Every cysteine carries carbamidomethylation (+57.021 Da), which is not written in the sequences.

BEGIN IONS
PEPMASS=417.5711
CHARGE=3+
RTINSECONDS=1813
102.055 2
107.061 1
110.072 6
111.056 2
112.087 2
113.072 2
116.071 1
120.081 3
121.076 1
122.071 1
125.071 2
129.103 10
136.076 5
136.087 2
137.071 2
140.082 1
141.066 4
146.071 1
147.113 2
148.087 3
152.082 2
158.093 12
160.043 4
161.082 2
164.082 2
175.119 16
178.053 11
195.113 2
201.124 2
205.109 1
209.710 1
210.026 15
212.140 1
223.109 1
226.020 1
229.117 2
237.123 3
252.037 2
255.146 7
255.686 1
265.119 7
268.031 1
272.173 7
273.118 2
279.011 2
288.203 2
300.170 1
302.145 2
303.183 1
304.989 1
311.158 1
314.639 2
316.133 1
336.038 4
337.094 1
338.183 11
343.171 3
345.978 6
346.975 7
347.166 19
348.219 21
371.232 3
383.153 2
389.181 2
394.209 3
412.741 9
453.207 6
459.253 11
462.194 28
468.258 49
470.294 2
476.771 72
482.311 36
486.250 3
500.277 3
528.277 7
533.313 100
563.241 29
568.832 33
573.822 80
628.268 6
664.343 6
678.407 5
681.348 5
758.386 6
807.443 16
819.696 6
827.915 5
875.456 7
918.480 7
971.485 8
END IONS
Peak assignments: {"y1 +R": 175.119, "y2 +P": 272.173, "y4 +PI": 482.311, "y6^2 +GR": 348.219, "y7^2 +E": 412.741, "y8^2 +Q": 476.771, "y9^2 +L": 533.313, "y10^2 +A": 568.832, "y2-NH3": 255.146, "y6-NH3": 678.407, "y7-NH3": 807.443, "y8-NH3^2": 468.258, "a2": 158.093, "internal EGR": 343.171, "immonium E": 102.055, "immonium R-NH3": 112.087}
Peptide call: NALQEGRPIPR [secure, 99%]
Chemical formula: C53H91N19O16
Precursor error: +1.9 ppm
Matched intensity: 49%
Backbone bonds with an ion: 8 of 10
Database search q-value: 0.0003
Source protein: Uncharacterized protein (CHLRE_01g017050v5, A0A2K3E5T9)
Location: 59-69
Organism: Chlamydomonas reinhardtii
Residues the ladder does not order: G6-R7, P8-I9

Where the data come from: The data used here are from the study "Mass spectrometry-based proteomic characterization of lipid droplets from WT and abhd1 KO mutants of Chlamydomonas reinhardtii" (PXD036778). Origin (species): Chlamydomonas reinhardtii. The sample: material: isolated lipid droplets; treatment: nitrogen starvation; genotype: abhd1-1 knockout. Digested with trypsin. The instrument was Q Exactive HF.